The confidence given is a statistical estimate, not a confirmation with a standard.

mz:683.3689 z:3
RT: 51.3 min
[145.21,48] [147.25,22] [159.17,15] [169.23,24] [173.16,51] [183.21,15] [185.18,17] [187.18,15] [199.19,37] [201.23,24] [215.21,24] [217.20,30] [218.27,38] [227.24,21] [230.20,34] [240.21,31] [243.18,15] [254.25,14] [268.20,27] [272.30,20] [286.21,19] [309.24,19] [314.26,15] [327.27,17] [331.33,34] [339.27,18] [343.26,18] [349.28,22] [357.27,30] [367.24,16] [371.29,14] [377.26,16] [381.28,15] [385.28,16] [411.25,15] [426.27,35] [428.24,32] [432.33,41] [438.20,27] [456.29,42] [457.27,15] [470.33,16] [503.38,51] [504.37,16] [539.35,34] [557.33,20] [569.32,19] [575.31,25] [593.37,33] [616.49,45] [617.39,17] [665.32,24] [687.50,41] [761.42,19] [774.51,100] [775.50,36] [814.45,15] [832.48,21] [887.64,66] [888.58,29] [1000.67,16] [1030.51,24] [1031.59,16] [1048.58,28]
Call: TAGFSEPAASEILSAIATLAK (0.99)
PTMs: none
Elemental formula: C91H150N22O31
Calculated mass: 2047.0837 Da
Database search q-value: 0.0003
Protein match: RNA-binding protein Nova-1 isoform X1 (410165, A0A7M7GAQ2)
Residues: 298-318
Order taken from the database: T1-A2, S5-E6, P7-A8, S10-E11
Ion assignments: 145.21 a2; 147.25 y1; 173.16 b2; 201.23 y2-NH3; 218.27 y2; 230.20 b3; 314.26 y3-NH3; 331.33 y3; 349.28 a4; 377.26 b4; 432.33 y4; 503.38 y5; 504.37 y5 isotope; 575.31 b6-H2O; 593.37 b6; 616.49 y6; 617.39 y6 isotope; 687.50 y7; 761.42 b8; 774.51 y8; 775.50 y8 isotope; 814.45 b9-H2O; 832.48 b9; 887.64 y9; 888.58 y9 isotope; 1000.67 y10; 1030.51 b11-H2O; 1031.59 b11-H2O isotope; 1048.58 b11

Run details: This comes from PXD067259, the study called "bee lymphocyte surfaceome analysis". Species of origin: Apis mellifera. The sample: material: hemocytes; extract: cell-surface tryptic shaving peptides. For digestion, trypsin was used. How were the spectra acquired? On Orbitrap Exploris 240, using HCD. Fragment m/z values are accurate only to about 0.5.